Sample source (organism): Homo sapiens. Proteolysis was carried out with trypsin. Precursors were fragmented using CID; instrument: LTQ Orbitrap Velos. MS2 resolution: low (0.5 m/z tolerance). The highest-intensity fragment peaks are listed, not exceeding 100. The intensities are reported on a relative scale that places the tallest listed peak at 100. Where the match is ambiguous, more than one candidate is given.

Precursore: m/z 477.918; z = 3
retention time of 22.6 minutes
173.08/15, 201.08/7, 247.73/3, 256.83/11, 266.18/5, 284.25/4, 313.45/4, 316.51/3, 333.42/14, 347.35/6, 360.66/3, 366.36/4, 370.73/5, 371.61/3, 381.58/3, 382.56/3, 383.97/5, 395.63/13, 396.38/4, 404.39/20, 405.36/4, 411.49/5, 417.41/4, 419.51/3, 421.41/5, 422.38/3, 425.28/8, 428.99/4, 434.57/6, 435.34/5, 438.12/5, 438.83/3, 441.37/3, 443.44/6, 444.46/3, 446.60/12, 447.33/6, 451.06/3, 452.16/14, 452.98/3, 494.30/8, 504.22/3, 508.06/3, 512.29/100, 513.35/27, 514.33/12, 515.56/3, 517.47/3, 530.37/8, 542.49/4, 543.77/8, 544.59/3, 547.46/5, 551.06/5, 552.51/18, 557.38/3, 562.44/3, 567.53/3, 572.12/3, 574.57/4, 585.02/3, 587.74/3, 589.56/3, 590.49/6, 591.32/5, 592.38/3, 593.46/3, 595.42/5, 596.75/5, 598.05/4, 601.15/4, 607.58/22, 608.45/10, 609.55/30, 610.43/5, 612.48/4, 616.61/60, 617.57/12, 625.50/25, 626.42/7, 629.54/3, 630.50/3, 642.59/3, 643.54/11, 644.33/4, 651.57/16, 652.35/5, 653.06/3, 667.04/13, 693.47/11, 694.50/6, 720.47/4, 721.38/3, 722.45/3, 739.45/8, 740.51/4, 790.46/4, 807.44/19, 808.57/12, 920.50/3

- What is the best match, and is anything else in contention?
  SLKSNYNLPMHK [very strong, 99%]

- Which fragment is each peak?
  173.08 → a2
201.08 → b2
256.83 → y4++ or b5-H2O++
284.25 → y2
404.39 → b7++
494.30 → y4-H2O
512.29 → y4
530.37 → b5
552.51 → y9++
616.61 → y10++
625.50 → y5
626.42 → y5 isotope
643.54 → b11++
693.47 → b6
694.50 → b6 isotope
739.45 → y6
740.51 → y6 isotope
807.44 → b7
808.57 → b7 isotope
920.50 → b8

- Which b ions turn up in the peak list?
  b2, b5, b6, b7, b8 and b11.

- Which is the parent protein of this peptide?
  Large ribosomal subunit protein uL4 (RPL4, P36578), residues 272 to 283.

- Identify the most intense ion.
  Ion y4 is the peak at m/z 512.29: the last 4 residues (PMHK), charge 1+.